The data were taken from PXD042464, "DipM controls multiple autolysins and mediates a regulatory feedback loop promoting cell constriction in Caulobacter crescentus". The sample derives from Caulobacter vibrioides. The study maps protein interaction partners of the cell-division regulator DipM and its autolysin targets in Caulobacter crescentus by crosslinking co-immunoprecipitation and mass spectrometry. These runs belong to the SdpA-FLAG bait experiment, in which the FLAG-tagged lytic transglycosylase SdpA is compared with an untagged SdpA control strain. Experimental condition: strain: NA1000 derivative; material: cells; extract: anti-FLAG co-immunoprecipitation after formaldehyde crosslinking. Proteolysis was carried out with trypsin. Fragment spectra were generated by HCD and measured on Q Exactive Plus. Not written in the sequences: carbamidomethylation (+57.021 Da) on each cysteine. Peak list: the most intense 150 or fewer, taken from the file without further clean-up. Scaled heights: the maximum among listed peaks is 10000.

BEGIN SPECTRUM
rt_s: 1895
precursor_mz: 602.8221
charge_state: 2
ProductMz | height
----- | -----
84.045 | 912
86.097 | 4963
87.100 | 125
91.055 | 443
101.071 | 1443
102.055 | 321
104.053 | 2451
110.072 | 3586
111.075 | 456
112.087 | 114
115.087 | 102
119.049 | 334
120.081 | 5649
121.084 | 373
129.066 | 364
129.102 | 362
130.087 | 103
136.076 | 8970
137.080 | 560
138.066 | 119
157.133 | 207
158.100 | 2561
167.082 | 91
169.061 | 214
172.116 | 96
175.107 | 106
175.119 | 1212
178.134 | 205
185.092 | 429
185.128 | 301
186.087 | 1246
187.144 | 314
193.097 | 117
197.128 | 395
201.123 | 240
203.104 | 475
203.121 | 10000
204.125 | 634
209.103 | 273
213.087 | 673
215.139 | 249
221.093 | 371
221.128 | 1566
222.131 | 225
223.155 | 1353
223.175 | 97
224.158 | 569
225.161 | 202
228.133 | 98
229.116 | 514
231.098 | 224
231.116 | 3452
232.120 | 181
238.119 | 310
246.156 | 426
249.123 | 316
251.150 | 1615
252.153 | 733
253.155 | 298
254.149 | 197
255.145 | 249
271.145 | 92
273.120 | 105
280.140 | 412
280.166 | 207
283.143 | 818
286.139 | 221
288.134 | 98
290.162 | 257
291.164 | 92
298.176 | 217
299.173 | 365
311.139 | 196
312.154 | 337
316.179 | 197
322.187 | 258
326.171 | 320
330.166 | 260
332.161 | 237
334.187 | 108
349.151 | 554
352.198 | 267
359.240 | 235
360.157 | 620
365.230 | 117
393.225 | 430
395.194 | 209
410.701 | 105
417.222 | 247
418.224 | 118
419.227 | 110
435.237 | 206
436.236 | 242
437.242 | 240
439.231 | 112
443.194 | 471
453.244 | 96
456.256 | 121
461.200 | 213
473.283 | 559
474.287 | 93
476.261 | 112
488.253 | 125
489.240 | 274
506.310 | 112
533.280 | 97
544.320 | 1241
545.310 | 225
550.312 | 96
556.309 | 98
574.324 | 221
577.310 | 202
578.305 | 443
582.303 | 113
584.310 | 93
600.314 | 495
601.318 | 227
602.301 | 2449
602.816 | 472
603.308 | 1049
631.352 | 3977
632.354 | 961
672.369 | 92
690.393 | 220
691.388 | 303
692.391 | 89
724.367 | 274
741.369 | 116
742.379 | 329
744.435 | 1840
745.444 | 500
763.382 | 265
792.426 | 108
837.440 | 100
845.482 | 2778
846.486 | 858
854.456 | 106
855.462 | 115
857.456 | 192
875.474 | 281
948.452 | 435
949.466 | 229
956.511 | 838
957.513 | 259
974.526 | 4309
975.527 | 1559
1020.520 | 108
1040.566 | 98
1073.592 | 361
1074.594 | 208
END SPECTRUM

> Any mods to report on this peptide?
No reportable modification.

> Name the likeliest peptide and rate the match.
MVETLSANLAR, almost certain

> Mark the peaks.
  84.045 immonium E-H2O
  86.097 immonium L/I
  87.100 immonium L/I isotope
  102.055 immonium E
  104.053 immonium M
  112.087 immonium R-NH3
  157.133 int. LA-CO
  175.119 y1
  185.128 int. LA
  186.087 int. AN
  187.144 int. TL-CO
  197.128 int. TL-H2O
  201.123 int. LS
  203.104 int. ET-CO
  203.121 a2
  204.125 a2 isotope
  213.087 int. ET-H2O
  215.139 int. TL
  228.133 int. NL
  229.116 int. VE
  231.098 int. ET
  231.116 b2
  232.120 b2 isotope
  246.156 y2
  273.120 int. SAN
  299.173 int. ANL
  312.154 int. VET-H2O
  316.179 y6(2+)
  330.166 int. VET
  332.161 a3
  359.240 y3
  360.157 b3
  443.194 b4-H2O
  456.256 y4-NH3
  473.283 y4
  474.287 y4 isotope
  544.320 y5
  602.816 precursor(2+)
  631.352 y6
  632.354 y6 isotope
  744.435 y7
  745.444 y7 isotope
  845.482 y8
  846.486 y8 isotope
  956.511 y9-H2O
  957.513 y9-H2O isotope
  974.526 y9
  975.527 y9 isotope
  1073.592 y10
  1074.594 y10 isotope

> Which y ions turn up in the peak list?
y1, y2, y3, y4, y5, y6, y7, y8, y9 and y10.

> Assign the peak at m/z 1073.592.
m/z 1073.592 is identified as y10, representing the last 10 residues (VETLSANLAR), charge 1+.

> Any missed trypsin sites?
Zero.

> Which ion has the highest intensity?
Ion a2 is the peak at m/z 203.121: the first 2 residues (MV), charge 1+, minus CO.